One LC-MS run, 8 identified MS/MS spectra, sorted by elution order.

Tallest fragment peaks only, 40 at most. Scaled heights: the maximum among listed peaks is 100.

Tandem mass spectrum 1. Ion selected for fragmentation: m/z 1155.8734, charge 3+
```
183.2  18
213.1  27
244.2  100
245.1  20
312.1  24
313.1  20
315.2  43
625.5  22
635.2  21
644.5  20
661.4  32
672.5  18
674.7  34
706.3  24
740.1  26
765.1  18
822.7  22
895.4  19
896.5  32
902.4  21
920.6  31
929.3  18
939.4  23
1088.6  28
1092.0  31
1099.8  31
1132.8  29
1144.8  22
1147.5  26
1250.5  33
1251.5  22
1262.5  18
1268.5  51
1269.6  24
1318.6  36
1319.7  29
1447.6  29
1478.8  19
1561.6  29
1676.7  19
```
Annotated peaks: 244.2 is y2 +PK | 315.2 is y3 +A | 644.5 is y6 +ETV | 902.4 is y8 +EE | 1318.6 is y12 | 1447.6 is y13 +E | 1561.6 is y14 +N | 1099.8 is y20++ | 1268.5 is b11 | 635.2 is b11++ | 1478.8 is b13 +PI | 740.1 is b13++ | 213.1 is b2-H2O | 312.1 is b3-H2O | 1250.5 is b11-H2O | 1251.5 is b11-H2O M+1 | 1269.6 is b11 M+1 | 1319.7 is y12 M+1
Best hit: ETVSYTKETQTPILAQNNEGDEDEEETVAPK
Confidence: 90%
Modified residues: none | Precursor mass error: +0.8 ppm | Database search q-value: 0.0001

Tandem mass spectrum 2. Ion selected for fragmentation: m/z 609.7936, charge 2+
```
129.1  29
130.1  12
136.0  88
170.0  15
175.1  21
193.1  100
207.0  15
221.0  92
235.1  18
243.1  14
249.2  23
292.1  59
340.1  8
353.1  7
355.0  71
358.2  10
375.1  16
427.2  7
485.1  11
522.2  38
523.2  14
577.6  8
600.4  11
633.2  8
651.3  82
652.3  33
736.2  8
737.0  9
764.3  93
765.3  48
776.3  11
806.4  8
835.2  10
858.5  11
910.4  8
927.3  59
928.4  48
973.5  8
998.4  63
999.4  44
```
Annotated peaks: 175.1 is y1 +R | 375.1 is y3 +AE | 522.2 is y4 +F | 651.3 is y5 +E | 764.3 is y6 +I | 927.3 is y7 +Y | 998.4 is y8 +A | 221.0 is b2 +GY | 292.1 is b3 +A | 358.2 is y3-NH3 | 633.2 is y5-H2O | 910.4 is y7-NH3 | 193.1 is a2 | 427.2 is a4 | 136.0 is Imm-Y | 523.2 is y4 M+1 | 652.3 is y5 M+1 | 765.3 is y6 M+1 | 999.4 is y8 M+1
Best hit: GYAYIEFAER
Confidence: 99%
Modified residues: none | Precursor mass error: +0.8 ppm | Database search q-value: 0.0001

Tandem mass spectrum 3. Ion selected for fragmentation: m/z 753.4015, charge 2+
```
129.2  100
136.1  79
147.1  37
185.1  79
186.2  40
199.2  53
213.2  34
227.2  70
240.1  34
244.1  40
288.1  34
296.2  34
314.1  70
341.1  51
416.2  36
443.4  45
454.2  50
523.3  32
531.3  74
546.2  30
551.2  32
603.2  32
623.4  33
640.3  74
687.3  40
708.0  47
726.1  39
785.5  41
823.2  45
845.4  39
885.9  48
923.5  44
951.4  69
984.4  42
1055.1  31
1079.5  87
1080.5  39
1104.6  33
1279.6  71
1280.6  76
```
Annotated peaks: 288.1 is y2 +IR | 416.2 is y3 +Q | 531.3 is y4 +D | 823.2 is y6 +YE | 951.4 is y7 +Q | 1079.5 is y8 +Q | 1279.6 is y10 +SI | 640.3 is y10++ | 227.2 is b2 +LL | 314.1 is b3 +S | 296.2 is b3-H2O | 199.2 is a2 | 136.1 is Imm-Y | 1080.5 is y8 M+1
Best hit: LLSIQQYEDQIR
Confidence: 99%
Modified residues: none | Precursor mass error: -0.1 ppm | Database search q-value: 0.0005

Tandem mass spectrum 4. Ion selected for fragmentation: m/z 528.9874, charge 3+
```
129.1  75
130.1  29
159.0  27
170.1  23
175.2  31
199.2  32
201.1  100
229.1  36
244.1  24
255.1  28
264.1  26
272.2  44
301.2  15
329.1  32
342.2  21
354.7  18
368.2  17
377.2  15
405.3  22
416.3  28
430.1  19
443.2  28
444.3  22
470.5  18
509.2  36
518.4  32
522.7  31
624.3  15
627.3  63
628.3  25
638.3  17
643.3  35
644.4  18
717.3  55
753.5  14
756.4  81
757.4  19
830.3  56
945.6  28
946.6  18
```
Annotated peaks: 175.2 is y1 +R | 329.1 is y3 +PG | 430.1 is y4 +T | 264.1 is y5++ +P | 753.5 is y7 +LL | 377.2 is y7++ | 522.7 is y10++ +PPP | 229.1 is b2 +DI | 342.2 is b3 +L | 638.3 is b6 +AKP | 945.6 is b9 +PPL | 201.1 is a2 | 368.2 is b7++ or y7-H2O++ | 946.6 is b9 M+1
Best hit: DILAKPPPLLPTPGR
Confidence: 98%
Modified residues: none | Precursor mass error: +0.3 ppm | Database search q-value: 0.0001

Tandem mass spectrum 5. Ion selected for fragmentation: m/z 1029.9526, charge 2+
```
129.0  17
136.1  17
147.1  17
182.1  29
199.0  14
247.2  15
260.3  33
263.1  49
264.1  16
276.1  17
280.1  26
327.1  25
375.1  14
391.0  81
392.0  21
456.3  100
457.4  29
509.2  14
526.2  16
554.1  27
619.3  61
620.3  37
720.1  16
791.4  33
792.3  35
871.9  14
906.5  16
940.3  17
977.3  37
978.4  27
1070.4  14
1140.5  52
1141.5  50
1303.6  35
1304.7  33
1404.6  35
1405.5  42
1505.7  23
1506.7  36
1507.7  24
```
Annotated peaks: 147.1 is y1 +K | 260.3 is y2 +I | 456.3 is y4 +PV | 619.3 is y5 +Y | 791.4 is y7 +GD | 906.5 is y8 +D | 977.3 is y9 +A | 1140.5 is y10 +Y | 1303.6 is y11 +Y | 1404.6 is y12 +T | 1505.7 is y13 +T | 263.1 is b2 +DM[Oxidation] | 391.0 is b3 +Q | 554.1 is b4 +Y | 129.0 is y1-H2O | 526.2 is a4 | 136.1 is Imm-Y | 392.0 is b3 M+1 | 457.4 is y4 M+1 | 978.4 is y9 M+1 | 1304.7 is y11 M+1
Best hit: DM[Oxidation]QYTTYYADGDYPVIK
Confidence: 99%
Modified residues: oxidation on M2 | Precursor mass error: -1.1 ppm | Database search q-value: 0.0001

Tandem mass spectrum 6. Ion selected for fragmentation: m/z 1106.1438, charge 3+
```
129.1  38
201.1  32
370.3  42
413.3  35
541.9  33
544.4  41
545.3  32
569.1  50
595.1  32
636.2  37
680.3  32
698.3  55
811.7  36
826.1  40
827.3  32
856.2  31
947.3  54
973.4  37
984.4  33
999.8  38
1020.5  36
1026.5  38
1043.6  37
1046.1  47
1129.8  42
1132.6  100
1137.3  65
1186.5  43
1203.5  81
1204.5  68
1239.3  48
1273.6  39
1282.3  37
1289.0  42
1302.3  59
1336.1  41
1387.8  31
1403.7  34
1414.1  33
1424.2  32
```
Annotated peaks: 370.3 is y3 +VDH | 947.3 is y8 | 1132.6 is y10 +GQ | 1203.5 is y11 +A | 1302.3 is y12 +V | 1403.7 is y13 +T | 569.1 is b6 | 698.3 is b7 +E | 680.3 is b7-H2O | 1204.5 is y11 M+1
Best hit: TEGPALEPEDGMDVENTQTVAGQFEDADVDH
Confidence: 90%
Modified residues: none | Precursor mass error: +3.0 ppm | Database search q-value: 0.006

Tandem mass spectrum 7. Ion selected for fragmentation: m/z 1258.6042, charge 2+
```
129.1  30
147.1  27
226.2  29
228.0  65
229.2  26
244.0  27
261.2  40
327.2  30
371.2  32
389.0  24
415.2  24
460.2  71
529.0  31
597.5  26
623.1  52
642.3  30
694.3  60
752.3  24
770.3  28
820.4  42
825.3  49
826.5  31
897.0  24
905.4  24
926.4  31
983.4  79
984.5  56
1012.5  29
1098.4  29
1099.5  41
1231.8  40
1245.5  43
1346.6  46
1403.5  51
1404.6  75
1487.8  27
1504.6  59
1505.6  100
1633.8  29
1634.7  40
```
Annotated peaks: 147.1 is y1 +K | 261.2 is y2 +N | 389.0 is y3 +Q | 460.2 is y4 +A | 694.3 is y6 +AY | 825.3 is y7 +M | 926.4 is y8 +T | 983.4 is y9 +G | 1098.4 is y10 +D | 1245.5 is y11 +F | 1346.6 is y12 +T | 1403.5 is y13 +G | 1504.6 is y14 +T | 1633.8 is y15 +E | 228.0 is b2 +LN | 327.2 is b3 +V | 642.3 is b6 +SDL | 770.3 is b7 +Q | 1012.5 is b9 +LE | 129.1 is y1-H2O | 371.2 is y3-H2O | 752.3 is b7-H2O | 623.1 is y5 or y11++ | 826.5 is y7 M+1 | 984.5 is y9 M+1
Best hit: LNVSDLQLETGTFDGTMAYAQNK
Confidence: 99%
Modified residues: none | Precursor mass error: +1.5 ppm | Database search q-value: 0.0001

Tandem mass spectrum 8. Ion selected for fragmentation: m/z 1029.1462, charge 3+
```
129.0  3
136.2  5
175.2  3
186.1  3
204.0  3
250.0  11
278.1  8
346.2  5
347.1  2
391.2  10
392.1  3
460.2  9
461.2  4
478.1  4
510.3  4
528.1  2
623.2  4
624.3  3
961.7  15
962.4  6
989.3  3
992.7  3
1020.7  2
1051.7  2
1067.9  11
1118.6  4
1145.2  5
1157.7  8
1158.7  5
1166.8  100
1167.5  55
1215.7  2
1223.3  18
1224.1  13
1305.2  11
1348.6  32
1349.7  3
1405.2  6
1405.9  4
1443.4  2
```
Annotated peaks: 175.2 is y1 +R | 961.7 is y15++ | 1067.9 is y17++ +PD | 1166.8 is y19++ +PT | 1348.6 is y22++ +SYL | 278.1 is b2 +NY | 391.2 is b3 +L | 478.1 is b4 +S | 1157.7 is y19-H2O++ | 460.2 is b4-H2O | 623.2 is b5-H2O | 250.0 is a2 | 1223.3 is y20++ or y9 | 136.2 is Imm-Y | 392.1 is b3 M+1
Best hit: NYLSYLPTPDYSAFETEIMRNEFER
Confidence: 90%
Modified residues: none | Precursor mass error: -0.2 ppm | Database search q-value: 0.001

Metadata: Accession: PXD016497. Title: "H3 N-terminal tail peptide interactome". Organism(s): Xenopus laevis. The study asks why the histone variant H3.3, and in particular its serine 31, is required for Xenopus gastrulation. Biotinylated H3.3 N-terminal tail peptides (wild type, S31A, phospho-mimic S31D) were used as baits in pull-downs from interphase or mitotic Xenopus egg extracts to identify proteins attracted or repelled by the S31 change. Experimental condition: material: egg extract; extract: biotinylated H3.3 N-terminal tail peptide pull-down, streptavidin beads. Proteins were proteolysed with trypsin. The peptide ions were fragmented by HCD; the mass spectrometer was Orbitrap Fusion. Fragment m/z values are accurate only to about 0.5.